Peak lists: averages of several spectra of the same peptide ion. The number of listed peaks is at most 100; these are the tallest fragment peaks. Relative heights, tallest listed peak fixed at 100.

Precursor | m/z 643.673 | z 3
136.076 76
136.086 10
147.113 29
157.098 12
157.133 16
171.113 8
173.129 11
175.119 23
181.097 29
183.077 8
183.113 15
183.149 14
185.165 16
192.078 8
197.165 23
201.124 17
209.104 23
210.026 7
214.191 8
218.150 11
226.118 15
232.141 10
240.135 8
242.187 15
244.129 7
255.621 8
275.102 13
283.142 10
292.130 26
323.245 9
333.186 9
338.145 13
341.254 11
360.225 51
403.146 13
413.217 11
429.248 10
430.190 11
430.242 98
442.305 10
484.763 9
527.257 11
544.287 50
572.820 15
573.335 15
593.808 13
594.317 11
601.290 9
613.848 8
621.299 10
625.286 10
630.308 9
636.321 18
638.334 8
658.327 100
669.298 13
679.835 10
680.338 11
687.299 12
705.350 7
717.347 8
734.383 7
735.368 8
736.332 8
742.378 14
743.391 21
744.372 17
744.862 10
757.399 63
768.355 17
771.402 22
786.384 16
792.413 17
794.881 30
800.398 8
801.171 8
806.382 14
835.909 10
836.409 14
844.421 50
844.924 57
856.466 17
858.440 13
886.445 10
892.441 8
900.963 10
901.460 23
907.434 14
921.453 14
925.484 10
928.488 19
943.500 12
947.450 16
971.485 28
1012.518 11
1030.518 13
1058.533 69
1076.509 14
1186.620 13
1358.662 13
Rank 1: KIVTEGDKS[Formyl]SVVNNPTGR (leaning, 65%); KIVTEGDKSS[Formyl]VVNNPTGR (doubtful, 30%)
Species: Escherichia coli
Matched peaks (best match): 173.129: int. VT-CO, 175.119: y(1), 183.113: int. VT-H2O, 201.124: int. VT, 214.191: a(2), 232.141: y(2), 242.187: b(2), 244.129: int. DK, 323.245: b(3)-H2O, 333.186: y(3), 341.254: b(3), 403.146: int. TEGD, 413.217: y(4)-NH3, 430.190: int. EGDK, 430.242: y(4), 442.305: b(4), 484.763: b(9)-H2O 2+, 527.257: y(5)-NH3, 544.287: y(5), 593.808: y(11) 2+, 594.317: y(11) 2+ iso1, 658.327: y(6), 679.835: y(13) 2+, 680.338: y(13) 2+ iso1, 735.368: y(14)-H2O 2+, 743.391: b(7), 744.372: y(14) 2+, 744.862: y(14) 2+ iso1, 757.399: y(7), 786.384: y(15)-NH3 2+, 794.881: y(15) 2+, 835.909: y(16)-NH3 2+, 836.409: y(16)-NH3 2+ iso1, 844.421: y(16) 2+, 844.924: y(16) 2+ iso1, 856.466: y(8), 892.441: y(17)-NH3 2+, 900.963: y(17) 2+, 925.484: y(9)-H2O, 943.500: y(9), 1058.533: y(10), 1186.620: y(11), 1358.662: y(13)

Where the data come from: The sample derives from Escherichia coli. The method of fragmentation was HCD.